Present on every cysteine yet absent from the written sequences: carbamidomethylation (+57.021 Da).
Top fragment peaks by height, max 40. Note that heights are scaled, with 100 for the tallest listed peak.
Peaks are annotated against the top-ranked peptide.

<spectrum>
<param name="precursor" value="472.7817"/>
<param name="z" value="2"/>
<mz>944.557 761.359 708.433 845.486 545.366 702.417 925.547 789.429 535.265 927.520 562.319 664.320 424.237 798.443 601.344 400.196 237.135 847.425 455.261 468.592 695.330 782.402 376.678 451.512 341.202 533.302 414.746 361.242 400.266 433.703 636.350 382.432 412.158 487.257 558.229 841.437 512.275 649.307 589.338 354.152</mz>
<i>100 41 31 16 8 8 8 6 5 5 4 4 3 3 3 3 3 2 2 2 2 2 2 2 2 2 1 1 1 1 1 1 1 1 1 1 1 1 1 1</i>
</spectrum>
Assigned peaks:
237.135 b2
361.242 y2
400.196 b3
545.366 y4
562.319 internal-YAIK(hib)
708.433 y5
798.443 b6
845.486 y6
944.557 precursor
Candidate sequences:
1. VHYAIK(hib)K	85%
2. anything else	15%
Modified residues: hydroxyisobutyrylation on K6; Elemental formula: C45H73N11O11; Calculated monoisotopic mass: 943.5491 Da; Mass error: -0.3 ppm; Share of listed intensity explained: 59%; Bonds covered: 5 of 6; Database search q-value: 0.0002; Observed mass: 943.549 Da

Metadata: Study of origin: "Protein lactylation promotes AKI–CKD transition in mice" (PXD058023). The analysed material came from Mus musculus. The sample: material: kidney. Proteolysis was carried out with trypsin. MS instrument: timsTOF Pro. The peak lists were processed by MaxQuant, which moves fragments of known charge to their 1+ m/z.